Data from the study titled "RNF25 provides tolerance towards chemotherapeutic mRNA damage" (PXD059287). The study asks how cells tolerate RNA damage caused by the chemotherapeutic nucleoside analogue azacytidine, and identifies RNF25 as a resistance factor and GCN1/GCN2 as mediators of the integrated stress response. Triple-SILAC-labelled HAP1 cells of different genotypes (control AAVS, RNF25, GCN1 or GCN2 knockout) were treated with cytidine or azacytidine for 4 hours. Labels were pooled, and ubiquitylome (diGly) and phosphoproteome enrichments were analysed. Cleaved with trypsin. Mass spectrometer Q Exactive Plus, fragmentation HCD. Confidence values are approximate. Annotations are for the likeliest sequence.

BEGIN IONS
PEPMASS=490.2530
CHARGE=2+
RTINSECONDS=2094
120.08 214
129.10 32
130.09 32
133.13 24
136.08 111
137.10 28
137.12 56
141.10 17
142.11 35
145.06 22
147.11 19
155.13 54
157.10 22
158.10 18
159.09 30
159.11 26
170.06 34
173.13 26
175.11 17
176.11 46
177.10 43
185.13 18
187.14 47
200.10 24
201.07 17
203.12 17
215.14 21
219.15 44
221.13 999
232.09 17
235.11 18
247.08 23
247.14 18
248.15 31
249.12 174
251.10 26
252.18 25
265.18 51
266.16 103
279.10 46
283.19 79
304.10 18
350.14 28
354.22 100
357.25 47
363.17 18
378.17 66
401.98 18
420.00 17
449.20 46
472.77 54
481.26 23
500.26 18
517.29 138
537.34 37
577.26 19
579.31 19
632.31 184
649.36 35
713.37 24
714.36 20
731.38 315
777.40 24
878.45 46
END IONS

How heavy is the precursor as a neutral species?
A neutral mass of 978.491 Da follows from (m/z − 1.00728) × 2.

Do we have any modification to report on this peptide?
Yes. The peptide carries the following: a heavy SILAC label on K8.

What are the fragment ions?
221.13 is a2, 731.38 is y6, 120.08 is imm. F, 632.31 is y5, 249.12 is b2, 517.29 is y4, 136.08 is imm. Y, 266.16 is y2-NH3, 354.22 is y3, 283.19 is y2, 378.17 is internal-VDY, 137.12 is y1-H2O, 155.13 is y1, 265.18 is y2-H2O, 279.10 is internal-DY, 449.20 is internal-VDYA, 878.45 is y7, 219.15 is internal-FV-CO, 350.14 is internal-DYA, 251.10 is internal-DY-CO, 713.37 is y6-H2O, 200.10 is internal-AQ, 714.36 is y6-NH3, 500.26 is y4-NH3, 235.11 is internal-YA, 247.14 is internal-FV

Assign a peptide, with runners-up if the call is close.
- TFVDYAQK(+8) | near certain

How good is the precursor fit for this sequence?
Computed m/z 490.2524, giving +1.3 ppm error.